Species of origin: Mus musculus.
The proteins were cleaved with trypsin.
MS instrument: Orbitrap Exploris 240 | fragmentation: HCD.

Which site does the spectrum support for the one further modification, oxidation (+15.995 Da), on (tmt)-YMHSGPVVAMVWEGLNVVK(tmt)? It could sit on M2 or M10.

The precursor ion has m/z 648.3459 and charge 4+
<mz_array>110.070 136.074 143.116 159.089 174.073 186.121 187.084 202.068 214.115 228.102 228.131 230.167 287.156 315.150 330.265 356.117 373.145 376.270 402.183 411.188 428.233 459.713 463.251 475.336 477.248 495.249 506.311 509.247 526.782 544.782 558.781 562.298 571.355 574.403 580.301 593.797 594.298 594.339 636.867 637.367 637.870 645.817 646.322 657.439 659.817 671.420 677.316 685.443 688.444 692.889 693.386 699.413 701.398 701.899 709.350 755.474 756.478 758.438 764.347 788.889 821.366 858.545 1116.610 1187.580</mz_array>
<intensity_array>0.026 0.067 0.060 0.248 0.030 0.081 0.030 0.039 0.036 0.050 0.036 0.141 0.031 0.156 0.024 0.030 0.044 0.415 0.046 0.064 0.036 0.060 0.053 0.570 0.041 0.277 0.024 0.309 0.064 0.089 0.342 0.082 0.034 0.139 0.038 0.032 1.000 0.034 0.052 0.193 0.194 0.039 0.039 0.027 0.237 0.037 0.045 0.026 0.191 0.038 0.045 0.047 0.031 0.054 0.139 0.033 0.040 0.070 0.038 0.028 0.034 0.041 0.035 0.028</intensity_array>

The modified site is M2, giving (tmt)-YM(ox)HSGPVVAMVWEGLNVVK(tmt). M2 fits b7 2+ at 509.247, b8 2+ at 558.781 and b9 2+ at 594.298; the alternative, M10, fails to.

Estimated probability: 0.99
Fragment matches: 110.070 Imm-H, 136.074 Imm-Y, 159.089 Imm-W, 186.121 int(NV-CO), 214.115 int(NV), 228.131 int(LN), 230.167 whole tag, 373.145 int(WEG), 376.270 y1, 402.183 b5-H2O 2+, 411.188 b5 2+, 459.713 b6 2+, 475.336 y2, 509.247 b7 2+, 558.781 b8 2+, 574.403 y3, 594.298 b9 2+, 636.867 y9 2+, 659.817 b10 2+, 671.420 y4-NH3, 677.316 b3, 688.444 y4, 693.386 y10-H2O 2+, 709.350 b11 2+, 764.347 b4, 821.366 b5, 858.545 y6, 1187.580 b9